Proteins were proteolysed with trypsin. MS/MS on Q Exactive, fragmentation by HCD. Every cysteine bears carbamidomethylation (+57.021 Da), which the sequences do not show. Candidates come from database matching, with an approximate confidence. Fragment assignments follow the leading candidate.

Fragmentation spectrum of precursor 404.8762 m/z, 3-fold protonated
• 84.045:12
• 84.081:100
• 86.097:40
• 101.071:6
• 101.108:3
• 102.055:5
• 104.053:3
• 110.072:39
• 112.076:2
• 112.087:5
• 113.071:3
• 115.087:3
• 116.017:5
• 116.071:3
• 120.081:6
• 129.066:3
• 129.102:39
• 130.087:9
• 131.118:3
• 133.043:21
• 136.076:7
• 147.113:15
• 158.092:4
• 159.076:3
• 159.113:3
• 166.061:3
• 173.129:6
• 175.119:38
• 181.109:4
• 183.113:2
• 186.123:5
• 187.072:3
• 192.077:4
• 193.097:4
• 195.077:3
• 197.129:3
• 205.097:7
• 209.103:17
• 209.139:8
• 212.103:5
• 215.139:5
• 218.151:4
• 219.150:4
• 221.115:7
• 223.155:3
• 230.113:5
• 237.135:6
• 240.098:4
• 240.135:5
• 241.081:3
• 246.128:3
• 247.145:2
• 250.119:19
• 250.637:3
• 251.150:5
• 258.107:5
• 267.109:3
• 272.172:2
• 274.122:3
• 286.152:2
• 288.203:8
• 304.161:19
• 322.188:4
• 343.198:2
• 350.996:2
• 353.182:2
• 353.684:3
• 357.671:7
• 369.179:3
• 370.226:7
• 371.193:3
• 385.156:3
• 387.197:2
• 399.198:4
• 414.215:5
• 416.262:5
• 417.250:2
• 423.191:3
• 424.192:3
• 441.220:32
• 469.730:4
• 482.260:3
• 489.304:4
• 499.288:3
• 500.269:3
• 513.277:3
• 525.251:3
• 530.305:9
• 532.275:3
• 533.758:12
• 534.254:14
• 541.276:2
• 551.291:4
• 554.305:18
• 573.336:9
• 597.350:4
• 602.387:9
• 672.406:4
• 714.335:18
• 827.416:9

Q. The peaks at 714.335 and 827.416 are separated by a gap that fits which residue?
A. The gap is 113.081, which matches leucine or isoleucine (L/I), residue mass 113.084.

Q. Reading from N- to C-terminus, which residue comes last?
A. Arginine (R).

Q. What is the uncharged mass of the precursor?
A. It is 1211.607 Da, since (m/z − 1.00728) × 3 gives that value.

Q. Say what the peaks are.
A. 84.045 imm(E-H2O) | 84.081 imm(K-NH3) | 86.097 imm(L/I) | 101.071 imm(Q) | 101.108 a1 | 102.055 imm(E) | 110.072 imm(H) | 112.087 imm(R-NH3) | 120.081 b2-H2O++ | 133.043 imm(C(cam)) | 158.092 y1-NH3 | 175.119 y1 | 221.115 y3++ | 240.135 b2-NH3 | 286.152 y2-H2O | 304.161 y2 | 353.182 int. QEL-H2O | 357.671 y5++ | 369.179 b3-NH3 | 371.193 int. QEL | 399.198 precursor-NH3+++ | 414.215 y6++ | 424.192 y3-NH3 | 441.220 y3 | 469.730 y7-H2O++ | 482.260 b4-NH3 | 499.288 b4 | 533.758 y8-H2O++ | 534.254 y8-NH3++ | 554.305 y4 | 714.335 y5 | 827.416 y6

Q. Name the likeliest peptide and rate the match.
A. {"KQELCLHER": 0.99}

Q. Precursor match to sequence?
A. Computed m/z 404.8766, giving -1.1 ppm error.

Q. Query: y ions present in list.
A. y1, y2, y3, y4, y5 and y6.

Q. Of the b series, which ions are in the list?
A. b4.